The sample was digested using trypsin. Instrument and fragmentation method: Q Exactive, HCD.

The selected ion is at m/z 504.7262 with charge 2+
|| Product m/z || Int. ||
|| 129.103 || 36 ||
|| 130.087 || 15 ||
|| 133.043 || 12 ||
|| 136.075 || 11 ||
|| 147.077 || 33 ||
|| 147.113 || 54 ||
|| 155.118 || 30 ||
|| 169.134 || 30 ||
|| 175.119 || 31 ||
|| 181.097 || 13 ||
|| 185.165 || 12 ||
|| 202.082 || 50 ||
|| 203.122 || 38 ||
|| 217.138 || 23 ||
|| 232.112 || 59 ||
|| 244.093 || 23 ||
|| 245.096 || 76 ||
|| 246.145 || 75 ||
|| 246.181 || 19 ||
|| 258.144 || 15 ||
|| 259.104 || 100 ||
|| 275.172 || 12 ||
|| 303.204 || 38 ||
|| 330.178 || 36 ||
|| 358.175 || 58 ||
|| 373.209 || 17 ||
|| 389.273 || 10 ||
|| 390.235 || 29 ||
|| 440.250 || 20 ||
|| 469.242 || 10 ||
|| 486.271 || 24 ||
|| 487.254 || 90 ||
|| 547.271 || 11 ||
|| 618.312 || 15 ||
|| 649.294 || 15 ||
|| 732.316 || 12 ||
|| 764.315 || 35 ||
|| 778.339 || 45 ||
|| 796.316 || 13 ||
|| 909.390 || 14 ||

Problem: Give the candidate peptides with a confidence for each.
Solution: VMC[Carbamidomethyl]ASSPEK
Posterior probability: 0.99
Could also be: none in contention

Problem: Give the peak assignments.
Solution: y1-H2O at 129.10, y1-NH3 at 130.09, Imm-C(cam) at 133.04, y1 at 147.11, a2 at 203.12, y2-H2O at 258.14, y3 at 373.21, y5 at 547.27, y6 at 618.31, y7 at 778.34, y8 at 909.39

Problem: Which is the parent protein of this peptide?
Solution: Aminoacyl tRNA synthase complex-interacting multifunctional protein 1 (AIMP1, Q12904, Homo sapiens), residues 227 to 235; the same sequence is also encoded elsewhere (other genes: 8).